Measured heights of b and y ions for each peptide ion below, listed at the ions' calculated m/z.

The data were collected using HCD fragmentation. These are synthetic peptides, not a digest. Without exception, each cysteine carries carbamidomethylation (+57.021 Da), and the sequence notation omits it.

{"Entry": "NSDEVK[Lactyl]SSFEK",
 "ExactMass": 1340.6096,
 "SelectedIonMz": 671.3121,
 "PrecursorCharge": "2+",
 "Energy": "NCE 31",
 "mass_to_charge": [147.113, 202.082, 276.155, 299.148, 317.109, 399.206, 423.224, 446.152, 448.740, 510.256, 533.738, 545.220, 597.288, 797.404, 896.472, 919.400, 1025.515, 1140.542, 1227.574],
 "RelativeIntensity": [62, 70, 11, 2, 18, 8, 14, 34, 6, 31, 1, 7, 69, 100, 49, 1, 31, 49, 8],
 "label": ["y1", "b2", "y2", "y5^2+", "b3", "y6^2+", "y3", "b4", "y7^2+", "y4", "b9^2+", "b5", "y5", "y6", "y7", "b8", "y8", "y9", "y10"]}

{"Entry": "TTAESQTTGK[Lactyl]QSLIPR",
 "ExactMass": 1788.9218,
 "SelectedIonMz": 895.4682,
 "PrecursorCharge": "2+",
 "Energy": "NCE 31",
 "mass_to_charge": [175.119, 203.103, 272.172, 274.140, 385.256, 403.182, 490.214, 498.340, 539.257, 585.372, 618.273, 713.430, 719.321, 808.412, 820.368, 877.390, 913.547, 970.568, 1071.616, 1077.506, 1172.663, 1205.564, 1300.722, 1387.754, 1516.797, 1587.834],
 "RelativeIntensity": [59, 14, 100, 6, 21, 14, 2, 3, 1, 13, 4, 21, 3, 1, 5, 7, 9, 29, 34, 4, 42, 2, 15, 17, 3, 1],
 "label": ["y1", "b2", "y2", "b3", "y3", "b4", "b5", "y4", "b10^2+", "y5", "b6", "y6", "b7", "b15^2+", "b8", "b9", "y7", "y8", "y9", "b10", "y10", "b11", "y11", "y12", "y13", "y14"]}

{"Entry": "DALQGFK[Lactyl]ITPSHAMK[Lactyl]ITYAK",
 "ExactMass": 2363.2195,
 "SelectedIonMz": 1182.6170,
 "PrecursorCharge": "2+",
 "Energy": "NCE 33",
 "mass_to_charge": [147.113, 187.071, 218.150, 300.155, 381.213, 428.214, 482.261, 485.235, 595.345, 632.304, 795.461, 832.420, 926.502, 997.539, 1134.598, 1221.630, 1318.682, 1419.730, 1532.814, 1732.930, 1937.020],
 "RelativeIntensity": [32, 44, 24, 53, 40, 12, 49, 32, 19, 18, 27, 17, 23, 26, 26, 9, 100, 63, 43, 17, 13],
 "label": ["y1", "b2", "y2", "b3", "y3", "b4", "y4", "b5", "y5", "b6", "y6", "b7", "y7", "y8", "y9", "y10", "y11", "y12", "y13", "y14", "y16"]}